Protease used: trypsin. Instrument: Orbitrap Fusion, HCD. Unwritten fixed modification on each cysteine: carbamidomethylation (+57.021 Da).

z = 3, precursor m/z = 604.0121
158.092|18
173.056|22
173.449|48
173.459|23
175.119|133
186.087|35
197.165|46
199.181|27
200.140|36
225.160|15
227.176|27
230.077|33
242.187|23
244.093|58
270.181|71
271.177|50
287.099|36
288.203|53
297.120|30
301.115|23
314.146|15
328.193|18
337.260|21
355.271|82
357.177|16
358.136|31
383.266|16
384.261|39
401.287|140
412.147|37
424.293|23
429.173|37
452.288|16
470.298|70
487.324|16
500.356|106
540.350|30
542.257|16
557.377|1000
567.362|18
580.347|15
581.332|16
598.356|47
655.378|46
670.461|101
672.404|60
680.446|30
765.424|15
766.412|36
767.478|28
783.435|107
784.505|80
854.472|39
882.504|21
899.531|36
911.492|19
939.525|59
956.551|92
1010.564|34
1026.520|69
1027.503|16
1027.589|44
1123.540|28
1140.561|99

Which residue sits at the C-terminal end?
Residue: arginine (R).

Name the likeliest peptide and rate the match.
{"KLLDQGQAGDNIGVLLR": 0.99}

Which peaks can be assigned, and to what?
158.09 y1-NH3, 173.06 int GD, 175.12 y1, 186.09 int QG, 199.18 int LL-CO, 225.16 b2-NH3, 227.18 int LL, 230.08 int DN, 242.19 b2, 244.09 int DQ, 270.18 int IGV, 271.18 y2-NH3, 287.10 int GDN, 288.20 y2, 301.12 int DQG, 314.15 int QGQ, 328.19 b6^2+, 337.26 b3-H2O, 355.27 b3, 357.18 int LDQ, 358.14 int AGDN, 383.27 int IGVL, 384.26 y3-NH3, 401.29 y3, 429.17 int DQGQ, 452.29 b4-H2O, 470.30 b4, 500.36 y4, 540.35 y5-NH3, 557.38 y5, 580.35 b5-H2O, 581.33 b5-NH3, 598.36 b5, 655.38 b6, 670.46 y6, 765.42 b7-H2O, 766.41 b7-NH3, 767.48 y7-NH3, 783.44 b7, 784.51 y7, 854.47 b8, 882.50 y8-NH3, 899.53 y8, 911.49 b9, 939.53 y9-NH3, 956.55 y9, 1010.56 y10-NH3, 1026.52 b10, 1027.59 y10, 1123.54 b11-NH3, 1140.56 b11

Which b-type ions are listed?
b2, b3, b4, b5, b6, b7, b8, b9, b10 and b11.